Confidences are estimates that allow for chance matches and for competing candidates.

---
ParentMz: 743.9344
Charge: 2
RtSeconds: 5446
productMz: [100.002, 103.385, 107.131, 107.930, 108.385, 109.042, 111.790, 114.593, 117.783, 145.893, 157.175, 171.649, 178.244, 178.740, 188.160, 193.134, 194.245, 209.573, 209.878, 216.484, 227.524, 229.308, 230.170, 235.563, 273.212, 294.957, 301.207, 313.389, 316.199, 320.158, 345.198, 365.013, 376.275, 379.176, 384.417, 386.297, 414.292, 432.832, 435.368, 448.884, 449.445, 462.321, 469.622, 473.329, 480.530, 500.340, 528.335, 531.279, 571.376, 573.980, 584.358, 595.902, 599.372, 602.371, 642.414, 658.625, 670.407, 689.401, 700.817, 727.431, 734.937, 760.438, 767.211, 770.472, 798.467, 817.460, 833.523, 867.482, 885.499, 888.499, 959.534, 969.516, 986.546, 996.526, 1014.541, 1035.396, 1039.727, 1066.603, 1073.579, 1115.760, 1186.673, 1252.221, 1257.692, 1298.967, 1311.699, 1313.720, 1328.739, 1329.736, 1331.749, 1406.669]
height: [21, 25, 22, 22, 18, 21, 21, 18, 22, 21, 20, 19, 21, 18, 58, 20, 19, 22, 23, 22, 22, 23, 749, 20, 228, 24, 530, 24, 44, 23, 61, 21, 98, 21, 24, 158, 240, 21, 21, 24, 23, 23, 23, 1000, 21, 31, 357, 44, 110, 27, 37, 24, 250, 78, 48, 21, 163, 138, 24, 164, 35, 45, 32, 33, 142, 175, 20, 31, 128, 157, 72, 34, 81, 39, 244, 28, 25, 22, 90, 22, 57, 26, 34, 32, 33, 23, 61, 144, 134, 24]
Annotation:
y(1) +K[TMT6plex]	376.275
y(2) +P	473.329
y(3) +E	602.371
y(4) +S	689.401
y(5) +A	760.438
y(6) +G	817.460
y(7) +A	888.499
y(8) +A	959.534
y(9) +N	1073.579
y(10) +I	1186.673
b(1) +[TMT6plex]-A	301.207
b(2) +I	414.292
b(3) +N	528.335
b(4) +A	599.372
b(5) +A	670.407
b(6) +G	727.431
b(7) +A	798.467
b(8) +S	885.499
b(9) +E	1014.541
y(3)-H2O	584.358
b(8)-H2O	867.482
b(9)-H2O	996.526
a(1)	273.212
a(2)	386.297
a(3)	500.340
a(4)	571.376
a(5)	642.414
a(7)	770.472
a(9)	986.546
parent-H2O²⁺	734.937
whole tag	230.170
Best match: [TMT6plex]-AINAAGASEPK[TMT6plex]
Match probability: 99%
Precursor mass error: -1.0 ppm | Share of listed intensity explained: 77% | Bonds covered: 10 of 10 | Protein match: Myosin-binding protein C, slow-type (Mybpc1, A0A571BEN1) | Position in protein: 781-791 | Taxon: Mus musculus

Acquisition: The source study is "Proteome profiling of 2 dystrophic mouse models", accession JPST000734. Species of origin: Mus musculus. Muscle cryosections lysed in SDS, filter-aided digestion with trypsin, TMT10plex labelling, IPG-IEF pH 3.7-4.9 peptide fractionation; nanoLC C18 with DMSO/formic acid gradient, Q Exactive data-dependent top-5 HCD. Experimental condition: strain: C57BL/6 background; material: tibialis anterior muscle; health: mixed: healthy and Duchenne muscular dystrophy models; time: 80 weeks of age; multiplexed genotypes: wild type, mdx, mdx52 (3 mice each). Protease used: trypsin. Fragmentation by HCD; spectra measured on Q Exactive.